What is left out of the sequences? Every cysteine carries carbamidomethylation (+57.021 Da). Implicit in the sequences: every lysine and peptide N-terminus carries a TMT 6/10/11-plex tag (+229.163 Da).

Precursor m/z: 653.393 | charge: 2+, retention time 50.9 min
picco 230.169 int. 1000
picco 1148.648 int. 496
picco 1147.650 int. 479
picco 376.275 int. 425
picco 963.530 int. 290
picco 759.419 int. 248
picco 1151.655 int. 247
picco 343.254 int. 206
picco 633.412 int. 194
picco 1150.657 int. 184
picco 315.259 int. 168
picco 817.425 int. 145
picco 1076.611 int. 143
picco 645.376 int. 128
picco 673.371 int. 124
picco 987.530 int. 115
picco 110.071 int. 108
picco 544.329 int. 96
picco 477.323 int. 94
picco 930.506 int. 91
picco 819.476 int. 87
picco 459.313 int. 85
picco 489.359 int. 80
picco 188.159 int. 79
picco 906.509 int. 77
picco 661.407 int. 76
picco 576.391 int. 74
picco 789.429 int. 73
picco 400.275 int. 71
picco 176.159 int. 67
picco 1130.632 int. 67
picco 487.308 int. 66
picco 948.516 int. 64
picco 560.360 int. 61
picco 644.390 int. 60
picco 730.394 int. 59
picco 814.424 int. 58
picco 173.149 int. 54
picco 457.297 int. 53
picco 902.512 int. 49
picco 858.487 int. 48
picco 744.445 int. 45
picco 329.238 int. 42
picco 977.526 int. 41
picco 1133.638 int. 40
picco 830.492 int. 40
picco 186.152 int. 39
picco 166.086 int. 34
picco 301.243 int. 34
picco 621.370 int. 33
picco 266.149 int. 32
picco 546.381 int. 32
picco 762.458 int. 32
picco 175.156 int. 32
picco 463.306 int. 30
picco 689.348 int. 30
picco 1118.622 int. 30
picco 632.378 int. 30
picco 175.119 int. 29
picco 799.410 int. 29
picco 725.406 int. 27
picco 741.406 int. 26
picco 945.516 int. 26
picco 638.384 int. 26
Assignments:
376.275 → y1
489.359 → y2
576.391 → y3
633.412 → y4
762.458 → y5
819.476 → y6
906.509 → y7
963.530 → y8
343.254 → b1
400.275 → b2
487.308 → b3
544.329 → b4
673.371 → b5
730.394 → b6
817.425 → b7
930.506 → b8
744.445 → y5-H2O
945.516 → y8-H2O
799.410 → b7-H2O
315.259 → a1
459.313 → a3
645.376 → a5
789.429 → a7
902.512 → a8
644.390 → prec-H2O^2
230.169 → whole tag
Suggested sequence: LGSGEGSLK (confident, 99%)
Matched intensity: 53%; Bonds covered: 8 of 8; Neutral mass: 1304.771 Da; Residues whose order the peaks leave open: none

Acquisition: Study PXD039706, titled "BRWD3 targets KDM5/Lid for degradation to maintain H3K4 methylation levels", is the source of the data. This sample is of Drosophila melanogaster origin. The sample: material: embryos; time: 18-24 h after egg laying; extract: anti-HA immunoprecipitation; mixed conditions: BRWD3-HA IP and Oregon-R control IP, 3 replicates each. The protease here was trypsin. Fragmentation by HCD; spectra measured on Orbitrap Fusion.